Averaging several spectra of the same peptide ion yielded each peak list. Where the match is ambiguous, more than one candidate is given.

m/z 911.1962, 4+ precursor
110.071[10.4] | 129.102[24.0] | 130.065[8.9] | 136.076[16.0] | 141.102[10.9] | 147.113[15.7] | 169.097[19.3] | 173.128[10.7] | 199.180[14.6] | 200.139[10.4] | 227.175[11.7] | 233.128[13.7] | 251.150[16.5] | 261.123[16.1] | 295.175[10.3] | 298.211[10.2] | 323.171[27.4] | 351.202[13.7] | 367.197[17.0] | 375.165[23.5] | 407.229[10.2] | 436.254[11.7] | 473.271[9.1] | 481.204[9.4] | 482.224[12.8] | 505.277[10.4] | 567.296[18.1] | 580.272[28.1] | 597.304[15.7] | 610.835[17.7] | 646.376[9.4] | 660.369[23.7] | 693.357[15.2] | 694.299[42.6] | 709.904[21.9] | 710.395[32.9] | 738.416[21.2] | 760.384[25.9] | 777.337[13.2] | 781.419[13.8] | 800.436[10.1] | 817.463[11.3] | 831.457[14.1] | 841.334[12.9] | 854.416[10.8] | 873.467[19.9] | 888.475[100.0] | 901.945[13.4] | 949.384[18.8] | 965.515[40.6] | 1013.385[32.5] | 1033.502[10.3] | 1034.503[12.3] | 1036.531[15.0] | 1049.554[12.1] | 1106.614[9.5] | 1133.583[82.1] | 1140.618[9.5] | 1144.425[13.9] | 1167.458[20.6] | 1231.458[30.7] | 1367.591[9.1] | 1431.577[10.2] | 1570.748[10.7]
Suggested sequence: IIAVGHQHHLNVVGWNPGPALSISMGDM[Oxidation]PDDGYK
How sure: very high
Alternatives: none found
PTMs: oxidation on M28
Intensity explained: 61%
Cleavages seen: 20 of 33
Order not fixed by the main ion series: V4-L10, P17-G18, P19-A20, S22-I23, G26-D27, P29-D30, G32-Y33
Labelled peaks: 110.071 imm H, 129.102 y1-H2O, 136.076 imm Y, 141.102 internal PA-CO, 147.113 y1, 169.097 internal PA, 199.180 a2, 227.175 b2, 251.150 internal HL, 298.211 b3, 323.171 internal PGPA, 367.197 y3, 436.254 internal PGPAL, 482.224 y4, 610.835 b11 2+, 660.369 b12 2+, 694.299 y6, 709.904 b13 2+, 710.395 b13 2+ isotope, 738.416 b14 2+, 777.337 y7-CH4SO, 831.457 b15 2+, 841.334 y7, 888.475 b16 2+, 949.384 y9-CH4SO, 965.515 b18 2+, 1013.385 y9, 1049.554 b20 2+, 1106.614 b10, 1140.618 b22-H2O 2+, 1144.425 y10, 1167.458 y11-CH4SO, 1231.458 y11, 1367.591 y13-CH4SO, 1431.577 y13

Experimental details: The sample was taken from Escherichia coli. Precursor fragmentation: HCD.